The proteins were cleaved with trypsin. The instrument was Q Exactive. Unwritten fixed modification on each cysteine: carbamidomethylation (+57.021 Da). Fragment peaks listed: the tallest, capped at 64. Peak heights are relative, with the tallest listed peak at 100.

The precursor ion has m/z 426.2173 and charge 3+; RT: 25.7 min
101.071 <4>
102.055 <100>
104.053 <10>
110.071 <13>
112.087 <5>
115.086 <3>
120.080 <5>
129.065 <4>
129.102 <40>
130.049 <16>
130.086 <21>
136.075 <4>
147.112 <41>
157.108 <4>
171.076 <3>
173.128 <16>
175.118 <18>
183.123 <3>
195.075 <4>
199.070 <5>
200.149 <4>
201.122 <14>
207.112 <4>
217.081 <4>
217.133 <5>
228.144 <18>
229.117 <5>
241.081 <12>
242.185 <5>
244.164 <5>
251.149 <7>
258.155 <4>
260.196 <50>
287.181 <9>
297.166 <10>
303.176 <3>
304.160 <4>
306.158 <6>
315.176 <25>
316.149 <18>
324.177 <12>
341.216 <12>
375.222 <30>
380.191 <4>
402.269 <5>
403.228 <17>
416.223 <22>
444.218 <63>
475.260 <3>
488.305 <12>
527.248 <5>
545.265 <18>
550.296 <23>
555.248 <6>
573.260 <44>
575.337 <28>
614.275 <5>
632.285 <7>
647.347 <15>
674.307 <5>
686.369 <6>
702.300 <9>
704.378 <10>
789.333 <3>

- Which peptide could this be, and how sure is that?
  RASEEESIDLK
Conf.: 99%

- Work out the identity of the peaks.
  - Imm-E, 102.055
- Imm-R-NH3, 112.087
- y1-H2O, 129.102
- y1-NH3, 130.086
- y1, 147.112
- internal-SI-CO, 173.128
- internal-SE-H2O, 199.070
- a2, 200.149
- internal-SI, 201.122
- internal-SE, 217.081
- b2, 228.144
- internal-ID, 229.117
- y2-H2O, 242.185
- y2, 260.196
- a3, 287.181
- b3-H2O, 297.166
- b3, 315.176
- internal-SID, 316.149
- y3, 375.222
- a4, 416.223
- b4, 444.218
- y4, 488.305
- a5, 545.265
- b5-H2O, 555.248
- b5, 573.260
- y5, 575.337
- a6, 674.307
- y6-H2O, 686.369
- b6, 702.300
- y6, 704.378
- b7, 789.333

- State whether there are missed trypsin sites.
  The enzyme failed to cut after R1, giving a count of 1.

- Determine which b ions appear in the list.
  b2, b3, b4, b5, b6 and b7.

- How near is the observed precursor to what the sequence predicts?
  The expected m/z is 426.2175, making the error -0.5 ppm.